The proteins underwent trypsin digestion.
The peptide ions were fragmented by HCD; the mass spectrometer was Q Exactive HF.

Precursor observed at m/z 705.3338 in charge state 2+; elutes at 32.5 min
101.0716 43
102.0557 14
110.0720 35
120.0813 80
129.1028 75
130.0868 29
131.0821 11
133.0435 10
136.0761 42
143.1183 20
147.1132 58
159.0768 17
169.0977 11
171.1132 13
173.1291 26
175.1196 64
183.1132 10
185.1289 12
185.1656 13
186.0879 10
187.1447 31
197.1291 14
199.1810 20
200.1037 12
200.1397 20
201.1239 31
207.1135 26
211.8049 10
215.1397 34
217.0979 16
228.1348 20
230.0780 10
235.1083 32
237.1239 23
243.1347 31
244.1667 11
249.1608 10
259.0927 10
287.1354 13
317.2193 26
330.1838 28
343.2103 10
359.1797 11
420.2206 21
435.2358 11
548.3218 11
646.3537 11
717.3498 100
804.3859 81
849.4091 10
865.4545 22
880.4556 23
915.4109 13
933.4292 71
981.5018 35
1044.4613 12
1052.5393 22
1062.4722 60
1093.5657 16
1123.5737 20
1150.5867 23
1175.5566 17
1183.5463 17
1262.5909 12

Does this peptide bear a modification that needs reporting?
No, there is none to report.

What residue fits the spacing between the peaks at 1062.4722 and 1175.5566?
Taking the difference yields 113.0844, in agreement with leucine or isoleucine (L/I), residue mass 113.0841.

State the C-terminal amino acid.
That is arginine (R).

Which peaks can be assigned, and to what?
102.0557 is Imm-E | 120.0813 is Imm-F | 175.1196 is y1 | 207.1135 is a2 | 217.0979 is b2-H2O | 235.1083 is b2 | 330.1838 is b3-H2O | 359.1797 is y7++ | 420.2206 is y4 | 717.3498 is y7 | 804.3859 is y8 | 915.4109 is y9-H2O | 933.4292 is y9 | 1044.4613 is y10-H2O | 1062.4722 is y10 | 1175.5566 is y11 | 1262.5909 is y12

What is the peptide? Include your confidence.
FSLEESPAESASR (near certain)

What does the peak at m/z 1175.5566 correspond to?
The ion y11 accounts for m/z 1175.5566: the last 11 residues (LEESPAESASR), charge 1+.

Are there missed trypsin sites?
No site was missed.